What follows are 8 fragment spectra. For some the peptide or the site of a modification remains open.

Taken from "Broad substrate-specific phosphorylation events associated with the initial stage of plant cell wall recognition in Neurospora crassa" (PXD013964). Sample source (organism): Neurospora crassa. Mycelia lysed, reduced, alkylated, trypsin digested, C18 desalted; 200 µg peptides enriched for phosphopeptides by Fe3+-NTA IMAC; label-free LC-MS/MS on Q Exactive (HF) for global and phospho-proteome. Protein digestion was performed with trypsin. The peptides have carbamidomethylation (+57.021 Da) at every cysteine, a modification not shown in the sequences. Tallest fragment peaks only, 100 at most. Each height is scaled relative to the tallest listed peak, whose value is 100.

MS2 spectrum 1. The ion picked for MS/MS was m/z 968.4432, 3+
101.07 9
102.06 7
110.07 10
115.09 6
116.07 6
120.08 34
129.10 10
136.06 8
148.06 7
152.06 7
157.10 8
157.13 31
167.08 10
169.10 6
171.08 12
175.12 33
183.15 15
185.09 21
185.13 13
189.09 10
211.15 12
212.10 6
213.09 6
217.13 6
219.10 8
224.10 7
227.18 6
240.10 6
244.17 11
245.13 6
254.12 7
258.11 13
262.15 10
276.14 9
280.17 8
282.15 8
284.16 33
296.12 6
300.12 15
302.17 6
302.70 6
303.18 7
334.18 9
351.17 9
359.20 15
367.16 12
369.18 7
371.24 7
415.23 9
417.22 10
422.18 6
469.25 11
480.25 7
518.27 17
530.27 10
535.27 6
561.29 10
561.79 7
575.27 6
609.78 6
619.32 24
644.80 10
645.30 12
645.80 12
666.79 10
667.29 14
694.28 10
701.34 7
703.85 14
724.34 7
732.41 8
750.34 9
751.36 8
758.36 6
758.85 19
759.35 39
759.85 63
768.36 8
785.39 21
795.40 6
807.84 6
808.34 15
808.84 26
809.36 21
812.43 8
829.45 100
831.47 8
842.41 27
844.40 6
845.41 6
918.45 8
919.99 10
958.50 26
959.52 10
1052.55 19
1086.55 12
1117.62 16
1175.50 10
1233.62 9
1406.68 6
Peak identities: y1 +R (175.12), y2 +Q (303.18), y3 +N (417.22), y4 +T (518.27), y5 +T (619.32), y6 +L (732.41), y7 +P (829.45), y7^2 (415.23), y8 +E (958.50), y9 +Q (1086.55), y10 +F (1233.62), b2 +ST (189.09), b3 +L (302.17), y7-NH3 (812.43), y9-NH3^2 (535.27), b2-H2O (171.08), b3-H2O (284.16), internal PSP (282.15), internal SPPS (369.18), imm(Q) (101.07), imm(E) (102.06), imm(F) (120.08)
Sequences that fit:
* STLPSPPSS(ph)PSSSSTTSFQEPLTTNQR picked at isotope +2 0.20
* STLPS(ph)PPSSPSSSSTTSFQEPLTTNQR picked at isotope +2 0.15
* STLPSPPSSPSSSSTTS(ph)FQEPLTTNQR picked at isotope +2 0.15
* STLPSPPS(ph)SPSSSSTTSFQEPLTTNQR picked at isotope +2 0.05

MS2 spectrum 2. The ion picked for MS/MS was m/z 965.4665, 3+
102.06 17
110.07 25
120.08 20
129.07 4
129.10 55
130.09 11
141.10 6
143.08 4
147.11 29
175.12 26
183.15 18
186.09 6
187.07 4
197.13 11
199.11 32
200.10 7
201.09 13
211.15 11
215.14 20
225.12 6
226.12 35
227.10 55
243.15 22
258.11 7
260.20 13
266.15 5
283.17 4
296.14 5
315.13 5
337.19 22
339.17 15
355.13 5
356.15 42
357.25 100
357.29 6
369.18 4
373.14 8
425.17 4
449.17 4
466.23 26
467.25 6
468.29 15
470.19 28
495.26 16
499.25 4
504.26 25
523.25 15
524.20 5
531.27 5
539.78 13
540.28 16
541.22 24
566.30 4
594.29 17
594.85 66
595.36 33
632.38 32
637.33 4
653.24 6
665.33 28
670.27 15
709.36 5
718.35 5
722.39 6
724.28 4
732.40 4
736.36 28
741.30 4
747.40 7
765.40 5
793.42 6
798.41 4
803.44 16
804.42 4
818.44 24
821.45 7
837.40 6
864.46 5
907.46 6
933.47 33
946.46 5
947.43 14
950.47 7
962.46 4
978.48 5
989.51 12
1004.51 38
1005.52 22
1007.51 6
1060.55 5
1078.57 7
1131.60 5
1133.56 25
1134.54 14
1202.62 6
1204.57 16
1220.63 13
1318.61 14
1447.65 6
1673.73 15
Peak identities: y1 +K (147.11), y2 +L (260.20), y3 +P (357.25), y5 +FQ (632.38), y6 +D (747.40), y7 +A (818.44), y8 +D (933.47), y9 +A (1004.51), y10 +E (1133.56), y11 +A (1204.57), y12 +N (1318.61), y13 +E (1447.65), y15 +PE (1673.73), y15^2 (837.40), b8 (821.45), b10 +EG (1007.51), b10^2 (504.26), b11 +A (1078.57), b11^2 (539.78), b13 +AA (1220.63), y1-H2O (129.10), y1-NH3 (130.09), y4-NH3 (468.29), y11-NH3^2 (594.29), b2-H2O (225.12), b3-H2O (339.17), b7-H2O (732.40), b8-H2O (803.44), b8-NH3 (804.42), b10-H2O (989.51), b10-H2O^2 (495.26), b11-H2O (1060.55), b11-NH3^2 (531.27), b12-H2O^2 (566.30), b13-H2O (1202.62), a1 (102.06), a2 (215.14), internal GA (129.07), internal AA (143.08), internal PL-CO (183.15), internal NA (186.09), internal EG (187.07), internal PE-CO (199.11), internal GAA (200.10), internal AE (201.09), internal PL (211.15), internal QP (226.12), internal PE (227.10), internal NK (243.15), internal AEG (258.11), internal PPA (266.15), internal PPAA (337.19), internal EEN-H2O (355.13), internal PEE (356.15), internal PAAE (369.18), internal EEN (373.14), internal DADF (449.17), internal PPAAE (466.23), internal PEEN (470.19), internal PPAAEG (523.25), internal PEENA (541.22), internal PEENAE (670.27), imm(F) (120.08), b11^2 13C (540.28)
Sequences that fit:
* ELNKPPAAEGAAAPEENAEADADFQPLK picked at isotope +1 0.98

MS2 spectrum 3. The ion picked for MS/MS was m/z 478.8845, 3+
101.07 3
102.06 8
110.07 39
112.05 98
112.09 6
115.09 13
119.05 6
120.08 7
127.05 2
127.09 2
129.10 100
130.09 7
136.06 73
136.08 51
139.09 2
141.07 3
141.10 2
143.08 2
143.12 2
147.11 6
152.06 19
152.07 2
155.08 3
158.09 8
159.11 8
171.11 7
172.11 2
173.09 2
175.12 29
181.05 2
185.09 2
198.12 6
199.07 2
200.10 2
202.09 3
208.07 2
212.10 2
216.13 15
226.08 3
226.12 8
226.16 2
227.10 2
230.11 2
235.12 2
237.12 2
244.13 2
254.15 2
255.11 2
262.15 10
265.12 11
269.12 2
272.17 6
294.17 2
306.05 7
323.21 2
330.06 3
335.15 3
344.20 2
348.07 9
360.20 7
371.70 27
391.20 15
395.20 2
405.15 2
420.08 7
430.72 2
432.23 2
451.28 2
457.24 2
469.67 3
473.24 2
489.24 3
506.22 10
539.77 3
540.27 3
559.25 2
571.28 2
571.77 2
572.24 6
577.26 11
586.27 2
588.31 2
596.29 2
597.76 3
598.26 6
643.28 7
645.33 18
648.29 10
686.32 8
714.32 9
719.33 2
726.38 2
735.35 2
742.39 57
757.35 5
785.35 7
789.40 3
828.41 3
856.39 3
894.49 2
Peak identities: y1 +R (175.12), y2 +S (262.15), y3 +E (391.20), y4 +D (506.22), y5 +A (577.26), y6 +A (648.29), y7 +A (719.33), b5 (572.24), b6 +A (643.28), b7 +A (714.32), b8 +A (785.35), b9 +A (856.39), y5-H2O (559.25), a2 (158.09), a7 (686.32), a8 (757.35), imm(E) (102.06), imm(R-NH3) (112.09)
Sequences that fit:
* ANDRDAAAAADESR picked at isotope +2 0.90

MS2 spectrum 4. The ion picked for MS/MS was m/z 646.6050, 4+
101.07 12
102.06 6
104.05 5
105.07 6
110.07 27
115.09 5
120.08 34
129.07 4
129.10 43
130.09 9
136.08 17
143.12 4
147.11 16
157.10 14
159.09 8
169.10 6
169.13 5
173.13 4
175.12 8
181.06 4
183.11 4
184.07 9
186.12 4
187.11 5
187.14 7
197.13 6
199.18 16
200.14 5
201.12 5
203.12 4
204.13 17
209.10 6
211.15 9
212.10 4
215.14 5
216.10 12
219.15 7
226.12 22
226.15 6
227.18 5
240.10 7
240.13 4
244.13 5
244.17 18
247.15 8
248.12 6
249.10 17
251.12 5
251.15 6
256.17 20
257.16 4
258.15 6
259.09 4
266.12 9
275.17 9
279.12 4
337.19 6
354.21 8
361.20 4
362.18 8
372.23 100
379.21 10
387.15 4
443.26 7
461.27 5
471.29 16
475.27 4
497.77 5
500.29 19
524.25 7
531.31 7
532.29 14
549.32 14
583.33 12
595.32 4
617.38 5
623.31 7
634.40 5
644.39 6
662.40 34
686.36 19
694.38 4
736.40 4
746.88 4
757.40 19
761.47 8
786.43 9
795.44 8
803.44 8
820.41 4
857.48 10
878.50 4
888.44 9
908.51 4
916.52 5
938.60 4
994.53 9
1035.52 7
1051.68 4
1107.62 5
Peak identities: y1 +K (147.11), y2 +Q (275.17), y3 +P (372.23), y4 +V (471.29), y7 +SLD (786.43), y8 +A (857.48), y9 +H (994.53), y9^2 (497.77), y10 +I (1107.62), b2 +QH (266.12), b3 +I (379.21), b5 +LG (549.32), b6 +L (662.40), b7 +V (761.47), y1-H2O (129.10), y1-NH3 (130.09), y2-H2O (257.16), y2-NH3 (258.15), y3-H2O (354.21), b2-H2O (248.12), b2-NH3 (249.10), b3-H2O (361.20), b3-NH3 (362.18), b4-NH3 (475.27), b5-H2O (531.31), b5-NH3 (532.29), b6-H2O (644.39), a1 (101.07), a6 (634.40), internal QEE (387.15), imm(E) (102.06), imm(H) (110.07)
Sequences that fit:
* QHILGLVSQQEEIIHASLDVPQK picked at isotope +1 0.95

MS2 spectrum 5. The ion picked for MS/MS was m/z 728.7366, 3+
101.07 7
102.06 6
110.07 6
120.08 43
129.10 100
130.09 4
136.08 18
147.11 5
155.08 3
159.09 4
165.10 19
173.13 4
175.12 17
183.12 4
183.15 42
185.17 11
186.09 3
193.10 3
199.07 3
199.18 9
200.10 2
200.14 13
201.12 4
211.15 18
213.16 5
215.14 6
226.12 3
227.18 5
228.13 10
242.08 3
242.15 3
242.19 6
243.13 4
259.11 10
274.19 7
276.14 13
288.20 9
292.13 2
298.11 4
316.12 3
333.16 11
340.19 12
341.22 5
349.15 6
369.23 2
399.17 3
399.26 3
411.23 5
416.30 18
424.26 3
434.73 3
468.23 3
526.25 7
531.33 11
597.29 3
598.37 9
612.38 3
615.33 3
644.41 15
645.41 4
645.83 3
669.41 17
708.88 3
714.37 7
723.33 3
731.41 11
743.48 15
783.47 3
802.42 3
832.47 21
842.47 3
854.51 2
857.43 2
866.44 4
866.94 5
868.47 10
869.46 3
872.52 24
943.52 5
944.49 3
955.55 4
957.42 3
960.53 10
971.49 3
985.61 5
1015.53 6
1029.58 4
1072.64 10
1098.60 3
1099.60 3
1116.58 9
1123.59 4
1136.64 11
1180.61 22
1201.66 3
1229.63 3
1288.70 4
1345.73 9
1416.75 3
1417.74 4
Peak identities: y1 +R (175.12), y2 +I (288.20), y3 +K (416.30), y4 +D (531.33), y5 +L (644.41), y6 +V (743.48), y7 +E (872.52), y8 +I (985.61), y9 +S (1072.64), y11 +SE (1288.70), y12 +G (1345.73), y13 +A (1416.75), y13^2 (708.88), y16^2 +EAD (866.44), b2 +LK (242.19), y3-NH3^2 (200.14), y7-H2O (854.51), y16-H2O^2 (857.43), b8-NH3^2 (411.23), internal EAD-H2O (298.11), internal EAD (316.12), internal PIE (340.19), internal PIEAD (526.25), internal PIEADA (597.29), imm(E) (102.06), y16^2 13C (866.94), y13 13C (1417.74)
Sequences that fit:
* LKPIEADAGSESIEVLDKIR picked at isotope +1 0.99

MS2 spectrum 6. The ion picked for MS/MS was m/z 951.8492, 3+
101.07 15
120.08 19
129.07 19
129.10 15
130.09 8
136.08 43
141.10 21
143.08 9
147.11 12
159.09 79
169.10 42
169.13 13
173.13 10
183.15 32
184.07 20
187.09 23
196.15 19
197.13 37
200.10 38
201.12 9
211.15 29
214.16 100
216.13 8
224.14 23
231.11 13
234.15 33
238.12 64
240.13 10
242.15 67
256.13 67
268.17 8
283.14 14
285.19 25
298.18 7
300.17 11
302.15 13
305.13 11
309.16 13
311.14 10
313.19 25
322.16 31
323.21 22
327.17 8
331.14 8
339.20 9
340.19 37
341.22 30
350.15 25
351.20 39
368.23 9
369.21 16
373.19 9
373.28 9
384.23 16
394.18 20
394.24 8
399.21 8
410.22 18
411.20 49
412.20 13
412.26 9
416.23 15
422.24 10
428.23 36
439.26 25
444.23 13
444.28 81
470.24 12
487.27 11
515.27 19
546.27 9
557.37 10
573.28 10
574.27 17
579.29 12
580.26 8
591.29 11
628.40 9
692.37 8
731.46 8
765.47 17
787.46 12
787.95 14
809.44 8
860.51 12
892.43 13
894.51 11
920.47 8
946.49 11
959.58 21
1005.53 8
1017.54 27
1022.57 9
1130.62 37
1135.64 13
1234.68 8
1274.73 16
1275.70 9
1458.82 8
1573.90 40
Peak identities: y1 +K (147.11), y2 +S (234.15), y4 +PL (444.28), y5 +L (557.37), y6 +A (628.40), y7 +H (765.47), y8 +E (894.51), y9 +Q (1022.57), y10 +I (1135.64), y14 (1573.90), y14^2 (787.46), b2 +QI (242.15), b3 +W (428.23), b4 +Y (591.29), y1-H2O (129.10), y1-NH3 (130.09), y2-H2O (216.13), y9-NH3 (1005.53), y13-H2O (1458.82), b2-H2O (224.14), b3-H2O (410.22), b3-NH3 (411.20), b4-H2O (573.28), b4-NH3 (574.27), b7-H2O (892.43), a1 (101.07), a2 (214.16), internal PAS-H2O (238.12), internal APA (240.13), internal PAS (256.13), internal SIP (298.18), internal APAS (327.17), internal PIE (340.19), internal VIQ (341.22), internal PASI (369.21), internal PIEV (439.26), imm(F) (120.08), imm(Y) (136.08), imm(W) (159.09), y14^2 13C (787.95)
Sequences that fit:
* QIWYFTAPASIPIEVIQEHALPLSK picked at isotope +2 0.99

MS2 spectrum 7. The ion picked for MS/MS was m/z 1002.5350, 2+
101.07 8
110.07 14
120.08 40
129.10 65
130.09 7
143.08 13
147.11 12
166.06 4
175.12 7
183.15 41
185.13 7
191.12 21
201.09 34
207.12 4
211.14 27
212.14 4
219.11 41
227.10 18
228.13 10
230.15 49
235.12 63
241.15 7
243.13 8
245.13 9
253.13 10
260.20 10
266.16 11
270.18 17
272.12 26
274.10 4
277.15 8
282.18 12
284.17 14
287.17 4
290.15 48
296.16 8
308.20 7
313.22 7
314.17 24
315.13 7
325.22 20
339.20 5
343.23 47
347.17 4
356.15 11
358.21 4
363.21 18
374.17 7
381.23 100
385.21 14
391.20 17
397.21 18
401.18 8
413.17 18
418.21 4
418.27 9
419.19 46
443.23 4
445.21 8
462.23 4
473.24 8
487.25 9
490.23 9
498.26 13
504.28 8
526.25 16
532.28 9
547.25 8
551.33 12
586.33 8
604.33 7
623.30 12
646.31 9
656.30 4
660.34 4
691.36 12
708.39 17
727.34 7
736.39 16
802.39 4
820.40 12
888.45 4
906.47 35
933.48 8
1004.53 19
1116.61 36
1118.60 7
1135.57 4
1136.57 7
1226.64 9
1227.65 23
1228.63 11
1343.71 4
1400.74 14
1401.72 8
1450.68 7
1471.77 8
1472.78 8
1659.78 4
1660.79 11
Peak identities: y1 +K (147.11), y2 +H (284.17), y3 +P (381.23), y5 +GI (551.33), y8 +PEE (906.47), y10 +PL (1116.61), y13 +GVQ (1400.74), b2 +FA (219.11), b3 +A (290.15), b4 +E (419.19), b5 +I (532.28), b7 +AG (660.34), y1-H2O (129.10), y1-NH3 (130.09), y2-H2O (266.16), y3-H2O (363.21), y8-H2O (888.45), y11-H2O (1226.64), y11-NH3 (1227.65), b4-H2O (401.18), a2 (191.12), a4 (391.20), a5 (504.28), internal AGV (228.13), internal AAE (272.12), internal AEI-H2O (296.16), internal PLP (308.20), internal AEI (314.17), internal QPL (339.20), internal PEE (356.15), internal AAEI (385.21), internal EGIP (397.21), internal PEEG (413.17), internal PEEGI (526.25), internal PLPEEG (623.30), imm(Q) (101.07), imm(H) (110.07), imm(F) (120.08)
Sequences that fit:
* FAAEIAGVQPLPEEGIPHK picked at isotope +1 0.99

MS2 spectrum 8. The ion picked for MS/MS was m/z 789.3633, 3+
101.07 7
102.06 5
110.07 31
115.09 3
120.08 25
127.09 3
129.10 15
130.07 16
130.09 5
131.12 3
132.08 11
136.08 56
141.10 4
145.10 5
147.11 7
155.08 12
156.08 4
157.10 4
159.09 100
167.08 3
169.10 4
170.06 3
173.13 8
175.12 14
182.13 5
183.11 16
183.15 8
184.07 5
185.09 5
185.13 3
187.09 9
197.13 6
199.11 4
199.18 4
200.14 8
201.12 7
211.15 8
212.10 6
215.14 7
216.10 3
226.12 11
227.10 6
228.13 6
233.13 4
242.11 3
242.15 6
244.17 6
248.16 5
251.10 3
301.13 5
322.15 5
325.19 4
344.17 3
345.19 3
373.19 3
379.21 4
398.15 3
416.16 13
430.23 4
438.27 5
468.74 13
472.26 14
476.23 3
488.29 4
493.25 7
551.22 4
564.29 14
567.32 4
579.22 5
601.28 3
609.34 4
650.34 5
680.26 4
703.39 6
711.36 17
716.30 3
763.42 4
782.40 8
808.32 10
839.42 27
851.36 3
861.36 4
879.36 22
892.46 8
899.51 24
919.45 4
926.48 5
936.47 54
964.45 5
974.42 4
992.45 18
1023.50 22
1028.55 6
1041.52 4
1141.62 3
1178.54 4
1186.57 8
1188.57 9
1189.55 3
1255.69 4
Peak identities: y1 +R (175.12), y3 +GF (379.21), y4 +N (493.25), y5 +A (564.29), y6 +F (711.36), y7 +A (782.40), y8 +G (839.42), y9 +P (936.47), y9^2 (468.74), y10 +S (1023.50), y11 +Y (1186.57), b3 +YDH (416.16), b4 +Y (579.22), b5 +T (680.26), b7 +GA (808.32), b8 +A (879.36), b9 +L (992.45), b10 +W (1178.54), y4-NH3 (476.23), y9-NH3 (919.45), b3-H2O (398.15), b8-H2O (861.36), a2 (251.10), a4 (551.22), a8 (851.36), internal PG-CO (127.09), internal PG (155.08), internal SP-CO (157.10), internal SP-H2O (167.08), internal SP (185.09), internal AL (185.13), internal PGA (226.12), internal SPG (242.11), internal PGAF (373.19), imm(H) (110.07), imm(F) (120.08), imm(Y) (136.08), imm(W) (159.09)
Sequences that fit:
* YDHYTGAALWYSPGAFANGFR picked at isotope +2 0.99